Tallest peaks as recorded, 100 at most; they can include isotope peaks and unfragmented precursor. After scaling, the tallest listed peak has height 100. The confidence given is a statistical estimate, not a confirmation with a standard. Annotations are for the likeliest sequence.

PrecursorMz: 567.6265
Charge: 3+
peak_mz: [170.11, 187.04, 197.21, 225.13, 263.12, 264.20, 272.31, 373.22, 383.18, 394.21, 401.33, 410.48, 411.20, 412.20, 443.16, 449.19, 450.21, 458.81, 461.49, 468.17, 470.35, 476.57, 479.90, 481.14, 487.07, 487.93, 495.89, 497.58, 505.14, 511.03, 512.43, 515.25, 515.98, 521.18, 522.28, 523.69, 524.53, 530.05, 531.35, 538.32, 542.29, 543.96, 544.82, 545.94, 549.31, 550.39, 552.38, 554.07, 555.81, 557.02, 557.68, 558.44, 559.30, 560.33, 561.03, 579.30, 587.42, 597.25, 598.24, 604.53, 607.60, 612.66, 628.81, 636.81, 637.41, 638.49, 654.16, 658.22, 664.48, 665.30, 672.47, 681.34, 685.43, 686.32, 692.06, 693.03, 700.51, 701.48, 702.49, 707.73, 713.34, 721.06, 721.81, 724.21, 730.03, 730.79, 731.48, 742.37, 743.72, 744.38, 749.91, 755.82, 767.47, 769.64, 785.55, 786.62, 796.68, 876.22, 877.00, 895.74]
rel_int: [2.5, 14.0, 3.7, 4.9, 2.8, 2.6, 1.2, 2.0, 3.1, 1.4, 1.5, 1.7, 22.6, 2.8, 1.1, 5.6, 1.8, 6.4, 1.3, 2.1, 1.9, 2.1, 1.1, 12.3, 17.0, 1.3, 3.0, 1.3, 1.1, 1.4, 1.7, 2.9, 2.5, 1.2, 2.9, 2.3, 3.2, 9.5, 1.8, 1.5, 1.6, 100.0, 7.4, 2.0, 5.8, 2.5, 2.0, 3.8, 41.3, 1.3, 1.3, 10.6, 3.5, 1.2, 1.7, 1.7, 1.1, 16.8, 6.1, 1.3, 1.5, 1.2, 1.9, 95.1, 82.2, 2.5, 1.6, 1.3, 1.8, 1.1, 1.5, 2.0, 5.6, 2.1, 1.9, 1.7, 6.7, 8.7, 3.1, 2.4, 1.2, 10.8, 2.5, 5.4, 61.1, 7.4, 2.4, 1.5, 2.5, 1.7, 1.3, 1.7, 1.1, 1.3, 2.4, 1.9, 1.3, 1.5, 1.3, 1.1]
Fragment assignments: 458.81 y7^2; 543.96 y9^2; 636.81 y10^2; 701.48 y11^2; 730.03 y12^2; 487.07 y12^3; 785.55 b7; 481.14 y12-H2O^3; 225.13 b2-H2O; 411.20 b4-H2O; 597.25 b5-H2O; 721.06 y12-H2O^2 or b12^2; 412.20 b4-H2O iso1; 598.24 b5-H2O iso1
Likeliest peptide: ELGEWGLENYLHIK
Est. probability: 99%
Alternative assignments: n/a
Molecular formula: C79H117N19O23
Precursor error: +0.4 ppm
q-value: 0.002
Taxon: Ceratopteris richardii
Precursor neutral mass: 1699.858 Da
Residues the ladder does not order: E1-L2, G6-L7, E8-K14

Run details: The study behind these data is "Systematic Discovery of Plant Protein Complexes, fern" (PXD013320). The sample material stems from Ceratopteris richardii. Experimental condition: run type: fraction series; material: frond extract; extract: native extract, size exclusion chromatography. Digestion of the proteins employed trypsin. The mass spectrometer was Orbitrap Fusion. The fragment scans are low resolution (about ±0.5 m/z).